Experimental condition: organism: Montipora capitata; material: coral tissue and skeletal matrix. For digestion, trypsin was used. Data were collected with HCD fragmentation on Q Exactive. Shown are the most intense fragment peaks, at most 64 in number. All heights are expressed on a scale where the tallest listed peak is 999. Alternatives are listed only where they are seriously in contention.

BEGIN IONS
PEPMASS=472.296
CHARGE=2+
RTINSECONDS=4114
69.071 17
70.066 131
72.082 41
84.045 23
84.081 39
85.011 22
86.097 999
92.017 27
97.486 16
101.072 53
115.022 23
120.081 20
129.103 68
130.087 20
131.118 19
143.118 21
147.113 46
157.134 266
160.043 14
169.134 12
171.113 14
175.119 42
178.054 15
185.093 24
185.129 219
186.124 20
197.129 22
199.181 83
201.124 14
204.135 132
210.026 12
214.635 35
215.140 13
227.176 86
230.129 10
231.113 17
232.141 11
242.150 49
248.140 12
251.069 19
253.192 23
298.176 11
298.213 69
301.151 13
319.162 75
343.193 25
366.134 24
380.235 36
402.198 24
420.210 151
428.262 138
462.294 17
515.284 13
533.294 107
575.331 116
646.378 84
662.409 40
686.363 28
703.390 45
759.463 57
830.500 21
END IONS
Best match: IAILITDGK
How sure: uncertain, 50%
Could also be: IAIIITDGK (uncertain, 50%)
Peak annotations for the first candidate: 84.081 is imm. K-NH3, 86.097 is imm. L/I, 129.103 is y1-H2O, 130.087 is y1-NH3, 147.113 is y1, 157.134 is a2, 185.129 is b2, 186.124 is y2-H2O, 197.129 is int(IT-H2O), 199.181 is int(IL-CO), 204.135 is y2, 215.140 is int(IT), 227.176 is int(IL), 298.213 is b3, 301.151 is y3-H2O, 319.162 is y3, 380.235 is y7^2, 402.198 is y4-H2O, 420.210 is y4, 515.284 is y5-H2O, 533.294 is y5, 646.378 is y6, 759.463 is y7, 830.500 is y8